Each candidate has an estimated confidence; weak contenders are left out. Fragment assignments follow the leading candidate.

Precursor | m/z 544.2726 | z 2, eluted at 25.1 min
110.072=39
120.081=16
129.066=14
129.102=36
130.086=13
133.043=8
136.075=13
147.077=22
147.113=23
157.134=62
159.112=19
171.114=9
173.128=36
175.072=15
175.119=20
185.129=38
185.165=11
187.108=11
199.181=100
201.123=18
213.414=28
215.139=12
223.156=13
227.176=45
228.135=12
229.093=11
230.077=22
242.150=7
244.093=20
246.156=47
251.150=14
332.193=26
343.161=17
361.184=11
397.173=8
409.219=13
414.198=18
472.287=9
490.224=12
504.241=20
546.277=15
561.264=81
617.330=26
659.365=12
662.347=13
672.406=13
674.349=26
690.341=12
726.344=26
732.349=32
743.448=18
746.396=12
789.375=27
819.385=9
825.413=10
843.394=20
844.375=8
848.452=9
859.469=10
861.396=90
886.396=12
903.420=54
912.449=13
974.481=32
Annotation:
ion	m/z
y1 +R	175.119
y2 +A	246.156
y3 +D	361.184
y4 +E	490.224
y5 +A	561.264
y6 +L	674.349
y7 +D	789.375
y8 +N	903.420
b2 +AL	185.129
b4 +ND	414.198
y8-NH3	886.396
b4-NH3	397.173
a2	157.134
int. LND	343.161
Proposed peptide: ALNDLAEDAR (leaning, 70%); else ALNDIAEDAR (doubtful, 30%)
I/L variants: identical fragment masses.
Neutral mass: 1086.531 Da

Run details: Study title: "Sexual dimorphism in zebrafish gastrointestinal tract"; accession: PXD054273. The biological source of the sample is Danio rerio. The sample: material: gastrointestinal tract. Digestion of the proteins employed trypsin. Mass spectrometer Q Exactive HF, fragmentation HCD.